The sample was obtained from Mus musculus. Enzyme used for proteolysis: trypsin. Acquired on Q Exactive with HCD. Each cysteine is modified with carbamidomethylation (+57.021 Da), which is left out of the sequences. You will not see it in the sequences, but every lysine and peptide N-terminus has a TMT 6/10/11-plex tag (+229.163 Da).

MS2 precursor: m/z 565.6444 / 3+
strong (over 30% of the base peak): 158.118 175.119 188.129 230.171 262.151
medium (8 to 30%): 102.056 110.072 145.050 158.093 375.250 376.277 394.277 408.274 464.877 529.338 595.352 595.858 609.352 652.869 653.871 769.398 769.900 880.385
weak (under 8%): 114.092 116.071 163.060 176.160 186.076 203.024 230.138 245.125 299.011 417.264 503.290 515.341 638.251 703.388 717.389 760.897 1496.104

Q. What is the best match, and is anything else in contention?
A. VKELECSESR - 0.99

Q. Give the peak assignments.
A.
175.119,y1+
262.151,y2+
638.251,y5+
880.385,y7+
408.274,b3++
529.338,b5++
609.352,b6++
652.869,b7++
717.389,b8++
158.093,y1-NH3+
245.125,y2-NH3+
102.056,imm. E
230.171,intact tag